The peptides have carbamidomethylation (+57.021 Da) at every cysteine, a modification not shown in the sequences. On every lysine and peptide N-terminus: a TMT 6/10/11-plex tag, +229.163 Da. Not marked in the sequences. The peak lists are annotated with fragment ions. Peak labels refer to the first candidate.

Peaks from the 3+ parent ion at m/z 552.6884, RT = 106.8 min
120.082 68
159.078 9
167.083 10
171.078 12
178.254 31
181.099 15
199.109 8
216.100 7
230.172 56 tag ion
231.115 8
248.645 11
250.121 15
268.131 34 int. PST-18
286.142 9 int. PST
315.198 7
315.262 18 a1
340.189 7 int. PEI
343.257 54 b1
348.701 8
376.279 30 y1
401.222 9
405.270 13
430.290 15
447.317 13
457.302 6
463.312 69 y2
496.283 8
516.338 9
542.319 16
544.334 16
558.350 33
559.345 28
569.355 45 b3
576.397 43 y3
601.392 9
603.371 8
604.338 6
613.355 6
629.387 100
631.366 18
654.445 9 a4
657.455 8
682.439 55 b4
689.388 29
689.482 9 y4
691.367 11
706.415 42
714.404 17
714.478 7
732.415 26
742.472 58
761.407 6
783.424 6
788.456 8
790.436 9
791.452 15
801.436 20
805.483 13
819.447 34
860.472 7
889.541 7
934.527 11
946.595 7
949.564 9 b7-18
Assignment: IPEIPSTLISK
How sure: near certain, 99%
PTMs: only the fixed ones
Theoretical neutral mass: 1655.0275 Da
Explained intensity: 34%
Bonds covered: 7 of 10
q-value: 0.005
Measured neutral mass: 1655.043 Da
Residues the ladder does not order: P2-E3, P5-T7

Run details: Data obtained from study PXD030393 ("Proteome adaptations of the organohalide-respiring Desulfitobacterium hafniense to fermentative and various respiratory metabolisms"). The sample was prepared from Desulfitobacterium hafniense DCB-2. Desulfitobacterium hafniense strain DCB-2 was grown in six conditions (pyruvate fermentation and five respiratory combinations of electron donors: pyruvate, lactate, H2; and acceptors: fumarate, the organohalide 3-chloro-4-hydroxyphenylacetate) to identify proteins linked to each energy metabolism. Triplicate cultures (18 samples) were split over two TMT10plex sets with a pooled bridge channel, each set fractionated into 12 OFF-Gel fractions. Conditions of this sample: strain: DCB-2; material: cells; extract: OFF-Gel peptide fraction; fraction: 07. Protease: trypsin. The measurements used Orbitrap Fusion Lumos as the mass spectrometer and HCD for fragmentation.